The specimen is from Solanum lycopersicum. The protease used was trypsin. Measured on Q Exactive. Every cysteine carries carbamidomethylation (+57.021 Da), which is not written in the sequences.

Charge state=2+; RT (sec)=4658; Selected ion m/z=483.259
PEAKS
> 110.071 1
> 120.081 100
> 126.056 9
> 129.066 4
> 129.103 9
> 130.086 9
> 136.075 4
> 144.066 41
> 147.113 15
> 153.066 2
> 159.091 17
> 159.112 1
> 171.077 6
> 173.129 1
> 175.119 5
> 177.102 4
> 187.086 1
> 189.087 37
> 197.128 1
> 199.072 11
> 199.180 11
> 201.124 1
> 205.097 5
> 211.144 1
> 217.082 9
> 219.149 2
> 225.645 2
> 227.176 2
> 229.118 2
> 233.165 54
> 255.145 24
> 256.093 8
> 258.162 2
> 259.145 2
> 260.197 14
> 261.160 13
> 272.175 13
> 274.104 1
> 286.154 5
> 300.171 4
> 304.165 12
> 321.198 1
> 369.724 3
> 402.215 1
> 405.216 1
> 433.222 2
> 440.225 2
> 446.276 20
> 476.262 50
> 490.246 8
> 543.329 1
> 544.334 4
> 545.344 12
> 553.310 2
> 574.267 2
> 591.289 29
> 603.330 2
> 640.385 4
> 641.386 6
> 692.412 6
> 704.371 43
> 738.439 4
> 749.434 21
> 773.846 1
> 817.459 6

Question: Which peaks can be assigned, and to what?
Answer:
| m/z | ion |
|---|---|
| 147.113 | y1 +K |
| 260.197 | y2 +L |
| 446.276 | y3 +W |
| 545.344 | y4 +V |
| 692.412 | y5 +F |
| 749.434 | y6 +G |
| 217.082 | b2 +DT |
| 274.104 | b3 +G |
| 129.103 | y1-18 |
| 130.086 | y1-17 |
| 199.072 | b2-18 |
| 256.093 | b3-18 |
| 189.087 | a2 |
| 177.102 | internal-GF-28 |
| 205.097 | internal-GF |
| 258.162 | internal-VW-28 |
| 272.175 | internal-WL-28 |
| 286.154 | internal-VW |
| 300.171 | internal-WL |
| 304.165 | internal-GFV |
| 405.216 | internal-TGFV |
| 433.222 | internal-FVW |
| 490.246 | internal-GFVW |
| 120.081 | imm F |
| 159.091 | imm W |

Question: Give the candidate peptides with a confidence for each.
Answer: DTGFVWLK (0.99)

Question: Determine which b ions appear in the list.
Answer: b2 and b3.

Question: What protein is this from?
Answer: Uncharacterized protein (LOC101255245, A0A3Q7ENU3), residues 66 to 73 (not unique: other genes encoding it, 2).

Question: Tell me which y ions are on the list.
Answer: y1, y2, y3, y4, y5 and y6.

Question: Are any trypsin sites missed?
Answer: No site was missed.